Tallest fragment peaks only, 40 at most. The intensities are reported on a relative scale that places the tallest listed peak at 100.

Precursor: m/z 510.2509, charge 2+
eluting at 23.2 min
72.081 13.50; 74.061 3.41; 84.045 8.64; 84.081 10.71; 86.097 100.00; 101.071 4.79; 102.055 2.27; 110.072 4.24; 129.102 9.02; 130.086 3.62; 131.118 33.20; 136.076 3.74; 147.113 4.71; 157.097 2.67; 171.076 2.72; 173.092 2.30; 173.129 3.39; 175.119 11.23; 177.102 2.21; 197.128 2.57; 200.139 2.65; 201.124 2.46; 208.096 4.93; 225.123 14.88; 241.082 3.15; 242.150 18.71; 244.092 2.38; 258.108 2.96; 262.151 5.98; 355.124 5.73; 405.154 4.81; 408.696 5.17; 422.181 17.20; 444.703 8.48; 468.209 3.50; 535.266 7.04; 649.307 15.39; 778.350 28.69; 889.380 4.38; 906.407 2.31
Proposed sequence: LQENIC[+57.0215]SR (confidence 99%)
PTMs: carbamidomethylation on C6
Theoretical neutral mass: 1018.4866 Da
Precursor error: +0.7 ppm
Share of listed intensity explained: 68%
Neutral mass: 1018.487 Da
Residues the ladder does not order: none
Assignments: 84.045 [Imm-E-H2O] | 86.097 [Imm-L/I] | 101.071 [Imm-Q] | 102.055 [Imm-E] | 175.119 [y1] | 225.123 [b2-NH3] | 242.150 [b2] | 244.092 [internal-EN] | 258.108 [internal-QE] | 262.151 [y2] | 405.154 [y3-NH3] | 422.181 [y3] | 444.703 [y7-H2O++] | 468.209 [b4-NH3] | 535.266 [y4] | 649.307 [y5] | 778.350 [y6] | 889.380 [y7-NH3] | 906.407 [y7]

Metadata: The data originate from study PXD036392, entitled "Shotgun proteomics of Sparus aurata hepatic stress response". The sample is from Sparus aurata. Sample details: material: liver; trial: hypoxia; time: 48 h. Digested with trypsin. The mass spectrometer used for acquisition was Q Exactive.